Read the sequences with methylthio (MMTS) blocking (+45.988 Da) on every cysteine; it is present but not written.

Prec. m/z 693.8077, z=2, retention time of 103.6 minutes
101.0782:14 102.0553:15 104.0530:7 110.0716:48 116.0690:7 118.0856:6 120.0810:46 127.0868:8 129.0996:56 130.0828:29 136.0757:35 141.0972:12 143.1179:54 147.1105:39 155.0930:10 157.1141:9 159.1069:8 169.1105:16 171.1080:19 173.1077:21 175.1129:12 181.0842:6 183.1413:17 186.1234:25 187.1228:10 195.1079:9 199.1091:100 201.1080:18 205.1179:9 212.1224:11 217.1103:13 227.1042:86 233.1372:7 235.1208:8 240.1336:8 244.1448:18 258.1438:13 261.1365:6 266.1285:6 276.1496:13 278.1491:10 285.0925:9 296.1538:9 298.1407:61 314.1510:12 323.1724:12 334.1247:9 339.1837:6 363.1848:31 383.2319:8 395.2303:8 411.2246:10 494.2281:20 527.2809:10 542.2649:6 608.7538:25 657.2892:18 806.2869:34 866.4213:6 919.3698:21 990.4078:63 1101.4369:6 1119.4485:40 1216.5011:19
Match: AVPEALCYMSEK
Confidence: 99%
Other contenders: n/a
PTMs: only the fixed ones
Chemical formula: C59H95N13O19S3
Calculated monoisotopic mass: 1385.6029 Da
Intensity explained: 40%
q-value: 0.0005
Precursor neutral mass: 1385.601 Da
Order not fixed by the main ion series: A1-V2, S10-E11
Matched peaks: 102.0553 (imm E); 104.0530 (imm M); 136.0757 (imm Y); 143.1179 (a2+); 147.1105 (y1+); 258.1438 (y2-H2O+); 298.1407 (int. PEA); 334.1247 (int. ALC); 363.1848 (y3+); 411.2246 (int. PEAL); 494.2281 (y4+); 608.7538 (y10++); 657.2892 (y5+); 806.2869 (y6+); 919.3698 (y7+); 990.4078 (y8+); 1101.4369 (y9-H2O+); 1119.4485 (y9+); 1216.5011 (y10+)

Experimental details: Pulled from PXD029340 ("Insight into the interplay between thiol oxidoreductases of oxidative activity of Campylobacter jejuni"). Source organism: Campylobacter jejuni subsp. jejuni 81116. Conditions of this sample: strain: 81116; genome: CP000814; material: cells; extract: periplasmic proteins (osmotic shock, TCA precipitation); medium: BHI with 5% fetal bovine serum; time: 16-18 h; setting: microaerobic, 37 °C. Proteins were digested with trypsin. Measurements were performed with Q Exactive as the instrument.